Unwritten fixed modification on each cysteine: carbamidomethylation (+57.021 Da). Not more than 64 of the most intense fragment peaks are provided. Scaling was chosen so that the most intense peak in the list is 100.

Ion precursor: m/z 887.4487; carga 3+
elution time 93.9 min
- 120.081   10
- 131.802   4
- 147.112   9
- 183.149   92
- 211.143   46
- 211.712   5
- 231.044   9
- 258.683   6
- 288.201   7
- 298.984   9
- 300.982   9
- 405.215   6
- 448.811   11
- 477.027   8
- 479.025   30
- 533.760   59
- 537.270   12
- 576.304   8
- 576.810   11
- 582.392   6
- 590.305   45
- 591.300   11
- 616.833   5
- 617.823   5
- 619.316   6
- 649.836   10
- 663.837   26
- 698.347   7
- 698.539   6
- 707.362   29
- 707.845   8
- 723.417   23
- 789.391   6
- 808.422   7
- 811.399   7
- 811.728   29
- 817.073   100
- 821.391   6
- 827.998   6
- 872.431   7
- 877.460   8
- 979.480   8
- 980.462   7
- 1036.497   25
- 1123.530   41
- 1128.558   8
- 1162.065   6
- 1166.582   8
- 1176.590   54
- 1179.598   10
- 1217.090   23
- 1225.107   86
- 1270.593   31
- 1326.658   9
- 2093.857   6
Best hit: PLPPSERLEQELFSGGNTGINFEK with an M+1 precursor, probability 90%
Molecular formula: C118H183N31O39; Intensity explained: 54%; Bonds covered: 10 of 23; Precursor neutral mass: 2659.324 Da (M+1 peak); Stretches of unproven order: P1-L2, P4-L12, G16-N17, G19-I20, N21-E23
Marked peaks: 120.081 = imm(F); 147.112 = y1; 183.149 = a2; 211.143 = b2; 405.215 = y3-H2O; 537.270 = y4; 707.362 = y6; 808.422 = y7; 817.073 = y22+++; 979.480 = y9; 1036.497 = y10; 1123.530 = y11; 1176.590 = y21++; 1225.107 = y22++; 1270.593 = y12

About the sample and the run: The sample originates from Homo sapiens. Conditions of this sample: strain: HEK293; material: cells; method: affinity purification LC-MS/MS, Q Exactive. Peptides were generated by digestion with trypsin. Fragmented using HCD.